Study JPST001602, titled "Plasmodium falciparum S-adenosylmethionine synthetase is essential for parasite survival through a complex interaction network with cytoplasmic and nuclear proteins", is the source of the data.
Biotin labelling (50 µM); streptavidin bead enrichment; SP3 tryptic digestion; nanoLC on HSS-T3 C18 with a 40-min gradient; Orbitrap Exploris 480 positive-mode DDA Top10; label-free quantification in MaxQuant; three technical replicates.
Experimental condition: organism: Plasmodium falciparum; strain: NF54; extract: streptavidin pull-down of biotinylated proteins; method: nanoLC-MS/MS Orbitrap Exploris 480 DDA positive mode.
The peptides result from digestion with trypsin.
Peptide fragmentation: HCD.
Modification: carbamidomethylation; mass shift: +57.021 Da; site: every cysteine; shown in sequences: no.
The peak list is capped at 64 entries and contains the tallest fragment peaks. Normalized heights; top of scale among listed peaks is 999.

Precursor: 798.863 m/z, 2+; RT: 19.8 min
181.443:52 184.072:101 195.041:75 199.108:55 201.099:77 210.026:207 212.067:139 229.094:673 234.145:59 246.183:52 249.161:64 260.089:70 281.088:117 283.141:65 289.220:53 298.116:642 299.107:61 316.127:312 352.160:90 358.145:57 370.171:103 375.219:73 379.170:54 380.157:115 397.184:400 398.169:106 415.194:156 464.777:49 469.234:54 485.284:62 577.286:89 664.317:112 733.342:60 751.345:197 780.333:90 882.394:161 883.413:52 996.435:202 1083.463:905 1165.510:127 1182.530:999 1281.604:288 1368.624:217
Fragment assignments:
246.18  y2
375.22  y3
577.29  y5
664.32  y6
751.35  y7
882.39  y8
996.44  y9
1083.46  y10
1182.53  y11
1281.60  y12
1368.62  y13
229.09  b2
316.13  b3
415.19  b4
733.34  y7-H2O
1165.51  y11-NH3
212.07  b2-NH3
298.12  b3-H2O
397.18  b4-H2O
398.17  b4-NH3
201.10  a2
Peptide: NNSVVSNMSSSDEVK
Confidence: near certain
Modified residues: none | Calculated mass: 1595.7097 Da | Bond coverage: 11 of 14 | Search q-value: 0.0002